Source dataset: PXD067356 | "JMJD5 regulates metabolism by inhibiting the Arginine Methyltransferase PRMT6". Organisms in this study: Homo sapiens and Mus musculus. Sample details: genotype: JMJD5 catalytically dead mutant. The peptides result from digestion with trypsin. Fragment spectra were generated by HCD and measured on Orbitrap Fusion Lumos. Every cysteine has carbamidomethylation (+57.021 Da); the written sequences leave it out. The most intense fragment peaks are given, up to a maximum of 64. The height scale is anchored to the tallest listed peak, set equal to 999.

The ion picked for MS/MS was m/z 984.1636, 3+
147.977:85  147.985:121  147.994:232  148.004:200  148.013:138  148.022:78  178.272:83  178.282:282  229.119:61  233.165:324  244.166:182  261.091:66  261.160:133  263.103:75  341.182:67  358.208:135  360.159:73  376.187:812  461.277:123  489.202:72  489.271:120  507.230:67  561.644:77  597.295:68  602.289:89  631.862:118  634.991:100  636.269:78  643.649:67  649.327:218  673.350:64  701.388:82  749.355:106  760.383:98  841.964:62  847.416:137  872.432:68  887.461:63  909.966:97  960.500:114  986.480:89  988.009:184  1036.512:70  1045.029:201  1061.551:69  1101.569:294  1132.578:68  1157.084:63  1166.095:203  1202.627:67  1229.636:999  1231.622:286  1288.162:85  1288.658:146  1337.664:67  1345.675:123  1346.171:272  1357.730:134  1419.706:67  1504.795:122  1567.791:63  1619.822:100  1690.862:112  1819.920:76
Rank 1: IFDLMELNGVQADFKPATLSSSLDNPK
Confidence: 99%
Mods: none | Molecular formula: C131H208N32O43S | Precursor error: -3.5 ppm | Matched intensity: 70% | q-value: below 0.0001 | Organism: Homo sapiens | Precursor neutral mass: 2949.469 Da | Residues the ladder does not order: I1-F2, G9-V10, S22-D24, P26-K27
Fragment annotation: DL internal (229.119), a2 (233.165), y2 (244.166), ME internal (261.091), b2 (261.160), FD internal (263.103), y3-17 (341.182), y3 (358.208), DLM internal (360.159), b3 (376.187), a4 (461.277), DLME internal (489.202), b4 (489.271), FDLM internal (507.230), y6 (673.350), b6 (749.355), y7 (760.383), y8 (847.416), b16^2 (909.966), y9 (960.500), y19^2 (988.009), y20-17^2 (1036.512), y20^2 (1045.029), y10 (1061.551), y21^2 (1101.569), b10 (1132.578), y22-18^2 (1157.084), y22^2 (1166.095), y12 (1229.636), y23^2 (1231.622), y24^2 (1288.162), y24^2 M+1 (1288.658), y25^2 (1345.675), y25^2 M+1 (1346.171), y13 (1357.730), y14 (1504.795), y15 (1619.822), y16 (1690.862)